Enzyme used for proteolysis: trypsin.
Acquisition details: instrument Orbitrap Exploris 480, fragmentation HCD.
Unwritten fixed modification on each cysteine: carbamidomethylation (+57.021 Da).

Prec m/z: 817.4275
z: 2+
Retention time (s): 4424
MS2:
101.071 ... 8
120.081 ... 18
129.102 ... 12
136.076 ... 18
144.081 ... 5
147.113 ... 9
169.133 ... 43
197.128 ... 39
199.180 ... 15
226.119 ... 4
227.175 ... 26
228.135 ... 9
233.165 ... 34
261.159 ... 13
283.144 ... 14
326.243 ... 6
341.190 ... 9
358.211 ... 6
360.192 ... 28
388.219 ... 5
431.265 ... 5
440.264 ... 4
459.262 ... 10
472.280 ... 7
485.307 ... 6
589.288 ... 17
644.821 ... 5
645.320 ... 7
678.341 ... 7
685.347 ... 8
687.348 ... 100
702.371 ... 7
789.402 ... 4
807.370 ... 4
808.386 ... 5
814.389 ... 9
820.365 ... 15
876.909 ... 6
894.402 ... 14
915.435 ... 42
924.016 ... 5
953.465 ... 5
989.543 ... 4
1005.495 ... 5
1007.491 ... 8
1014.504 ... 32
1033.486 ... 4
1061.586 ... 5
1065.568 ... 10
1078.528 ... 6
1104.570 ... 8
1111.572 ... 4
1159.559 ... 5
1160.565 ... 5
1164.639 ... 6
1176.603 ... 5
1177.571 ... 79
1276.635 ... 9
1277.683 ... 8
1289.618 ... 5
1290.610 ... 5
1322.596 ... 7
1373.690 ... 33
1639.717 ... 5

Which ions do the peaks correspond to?
147.113,y1
341.190,y3
440.264,y4
685.347,y6
814.389,y7
915.435,y8
1014.504,y9
1177.571,y10
589.288,y10(2+)
1276.635,y11
1373.690,y12
687.348,y12(2+)
261.159,b2
358.211,b3
129.102,y1-H2O
1159.559,y10-H2O
678.341,y12-H2O(2+)
233.165,a2
169.133,PV-CO internal
197.128,PV internal
360.192,PVY internal
459.262,PVYV internal
120.081,F immonium
136.076,Y immonium
1160.565,y10-H2O M+1

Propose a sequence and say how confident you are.
FIPVYVTENMVGHK
Confidence in the match: very strong
Further peaks fit a co-eluting peptide: YFDEALSLESDSEK/2 at m/z 816.87, with y7 807.370, y8 894.402, y9 1007.491, y10 1078.528, y12 1322.596